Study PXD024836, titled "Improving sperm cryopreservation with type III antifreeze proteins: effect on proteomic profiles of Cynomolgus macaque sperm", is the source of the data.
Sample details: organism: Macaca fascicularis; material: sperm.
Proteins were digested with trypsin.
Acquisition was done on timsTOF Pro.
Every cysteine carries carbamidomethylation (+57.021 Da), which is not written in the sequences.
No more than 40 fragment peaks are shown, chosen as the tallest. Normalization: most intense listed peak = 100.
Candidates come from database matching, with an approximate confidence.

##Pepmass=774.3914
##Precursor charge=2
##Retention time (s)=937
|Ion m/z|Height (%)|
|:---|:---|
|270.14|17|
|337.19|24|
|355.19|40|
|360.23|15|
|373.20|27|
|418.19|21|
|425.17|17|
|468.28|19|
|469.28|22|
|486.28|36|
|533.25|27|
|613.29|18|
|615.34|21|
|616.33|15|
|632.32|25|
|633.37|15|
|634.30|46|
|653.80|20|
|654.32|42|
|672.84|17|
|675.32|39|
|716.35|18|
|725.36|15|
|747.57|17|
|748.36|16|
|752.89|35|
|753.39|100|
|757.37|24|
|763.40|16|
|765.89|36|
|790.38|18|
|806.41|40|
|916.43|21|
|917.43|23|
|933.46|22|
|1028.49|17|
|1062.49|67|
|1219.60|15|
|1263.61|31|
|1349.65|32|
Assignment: VVSSIEQK[Carbamyl]TEGAEK, weak
Precursor neutral mass: 1546.768 Da
Peak labels:
- 1062.49: y9
- 634.30: y6
- 355.19: b4-18
- 675.32: y12(2+)
- 486.28: b5
- 765.89: precursor-17(2+)
- 1349.65: y12
- 373.20: b4
- 533.25: y5
- 917.43: y8-17 iso1
- 933.46: y8
- 615.34: b6
- 916.43: y8-17
- 468.28: b5-18
- 716.35: y13-17(2+)
- 725.36: b7-18